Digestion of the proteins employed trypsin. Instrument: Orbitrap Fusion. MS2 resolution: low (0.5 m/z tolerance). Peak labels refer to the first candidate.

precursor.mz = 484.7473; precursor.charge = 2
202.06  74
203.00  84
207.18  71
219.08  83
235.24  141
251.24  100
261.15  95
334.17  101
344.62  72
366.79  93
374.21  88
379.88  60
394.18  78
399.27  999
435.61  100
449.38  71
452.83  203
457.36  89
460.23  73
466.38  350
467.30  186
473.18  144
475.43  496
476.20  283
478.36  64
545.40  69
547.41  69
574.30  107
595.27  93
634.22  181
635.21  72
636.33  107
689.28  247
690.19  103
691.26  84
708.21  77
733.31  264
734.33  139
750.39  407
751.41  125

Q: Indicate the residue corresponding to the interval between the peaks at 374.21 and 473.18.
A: A difference of 98.97 is observed; it matches valine (V), residue mass 99.07.

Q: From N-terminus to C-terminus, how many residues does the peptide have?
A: 8 amino acid residues.

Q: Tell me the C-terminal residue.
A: K (lysine).

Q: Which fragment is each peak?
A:
475.43  prec-H2O²⁺
750.39  y6
473.18  y4
751.41  y6 M+1
636.33  y5
261.15  y2
595.27  b5
374.21  y3
219.08  b2
708.21  b6
202.06  b2-NH3
449.38  y7²⁺

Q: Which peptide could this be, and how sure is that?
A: {"AM(ox)NYVINK": 0.99}

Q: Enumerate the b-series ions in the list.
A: b2, b5 and b6.

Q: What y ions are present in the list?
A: y2, y3, y4, y5, y6 and y7.